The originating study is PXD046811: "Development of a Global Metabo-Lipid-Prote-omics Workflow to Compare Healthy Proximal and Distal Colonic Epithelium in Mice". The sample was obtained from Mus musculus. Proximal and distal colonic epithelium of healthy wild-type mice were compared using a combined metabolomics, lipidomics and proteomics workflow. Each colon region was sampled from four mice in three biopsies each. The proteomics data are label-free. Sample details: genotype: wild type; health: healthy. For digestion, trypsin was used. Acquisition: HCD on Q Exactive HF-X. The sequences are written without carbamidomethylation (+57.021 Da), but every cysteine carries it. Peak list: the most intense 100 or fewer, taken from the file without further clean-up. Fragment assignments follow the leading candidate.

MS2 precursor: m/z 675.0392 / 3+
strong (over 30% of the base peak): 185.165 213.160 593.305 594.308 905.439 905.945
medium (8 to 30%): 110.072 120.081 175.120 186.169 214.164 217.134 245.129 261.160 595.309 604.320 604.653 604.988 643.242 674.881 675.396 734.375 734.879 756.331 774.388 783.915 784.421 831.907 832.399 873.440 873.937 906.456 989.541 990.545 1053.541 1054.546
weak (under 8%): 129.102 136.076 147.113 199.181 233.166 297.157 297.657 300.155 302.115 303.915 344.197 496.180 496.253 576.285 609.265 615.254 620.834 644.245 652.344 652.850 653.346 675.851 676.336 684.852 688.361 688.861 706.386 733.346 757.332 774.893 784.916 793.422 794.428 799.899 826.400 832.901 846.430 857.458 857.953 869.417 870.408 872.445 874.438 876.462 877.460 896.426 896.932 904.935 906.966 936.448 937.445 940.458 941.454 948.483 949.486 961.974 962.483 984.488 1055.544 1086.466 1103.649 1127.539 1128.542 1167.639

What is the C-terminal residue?
R (arginine).

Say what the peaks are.
175.120: y1 +R, 733.346: y6, 846.430: y7 +L, 1127.539: y10 +SGH, 684.852: y12++ +QL, 734.375: y13++ +V, 783.915: y14++ +V, 857.458: y15++ +F, 604.320: y16+++ +P, 213.160: b2 +LV, 185.165: a2, 344.197: int VPF, 110.072: Imm-H, 120.081: Imm-F, 186.169: a2 M+1, 214.164: b2 M+1, 604.653: y16+++ M+1, 604.988: y16+++ M+2, 734.879: y13++ M+1, 784.421: y14++ M+1, 784.916: y14++ M+2, 857.953: y15++ M+1, 1128.542: y10 M+1

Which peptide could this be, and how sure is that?
1. LVPFVVQLSGHLAQETER | 0.99
Probable second peptide in the scan: VLFDGDAHILM(ox)SIPSSFR (3+, m/z 674.34): 496.253: y4, 593.305: y5, 706.386: y6, 793.422: y7, 940.458: y8, 1053.541: y9